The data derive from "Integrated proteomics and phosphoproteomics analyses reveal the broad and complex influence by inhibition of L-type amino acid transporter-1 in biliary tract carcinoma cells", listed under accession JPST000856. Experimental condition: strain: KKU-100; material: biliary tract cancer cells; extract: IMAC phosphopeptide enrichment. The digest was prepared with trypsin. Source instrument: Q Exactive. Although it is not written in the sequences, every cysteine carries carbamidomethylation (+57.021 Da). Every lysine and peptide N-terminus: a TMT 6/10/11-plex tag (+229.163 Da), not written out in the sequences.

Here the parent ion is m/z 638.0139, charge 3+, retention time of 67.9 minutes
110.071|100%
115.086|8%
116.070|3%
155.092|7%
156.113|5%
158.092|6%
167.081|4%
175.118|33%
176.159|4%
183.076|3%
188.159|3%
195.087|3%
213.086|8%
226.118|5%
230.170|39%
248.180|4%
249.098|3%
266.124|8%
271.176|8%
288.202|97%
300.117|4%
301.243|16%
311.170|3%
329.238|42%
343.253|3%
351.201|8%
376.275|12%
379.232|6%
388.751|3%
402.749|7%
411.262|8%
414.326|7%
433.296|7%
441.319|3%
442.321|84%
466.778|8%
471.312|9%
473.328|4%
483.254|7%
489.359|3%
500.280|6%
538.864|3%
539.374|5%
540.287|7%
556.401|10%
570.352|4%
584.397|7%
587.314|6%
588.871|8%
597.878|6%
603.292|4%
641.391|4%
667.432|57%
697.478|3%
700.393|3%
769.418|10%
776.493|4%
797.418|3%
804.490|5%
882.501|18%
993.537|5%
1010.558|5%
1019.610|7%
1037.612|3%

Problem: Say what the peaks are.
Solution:
mz,ion
175.118,y_1 +R
288.202,y_2 +I
500.280,y_4 +PD
587.314,y_5 +S
700.393,y_6 +I
329.238,b_1 +V
442.321,b_2 +I
539.374,b_3 +P
667.432,b_4 +Q
804.490,b_5 +H
402.749,b_5^2
466.778,b_6^2 +Q
158.092,y_1-17
271.176,y_2-17
483.254,y_4-17
769.418,y_7-98
882.501,y_8-98
1010.558,y_9-98
301.243,a_1
414.326,a_2
776.493,a_5
213.086,PD internal
226.118,PQ internal
266.124,QH internal
300.117,SPD internal
110.071,imm(H)
230.170,whole tag

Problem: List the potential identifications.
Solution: VIPQHQLS(ph)ISPDIR (98%)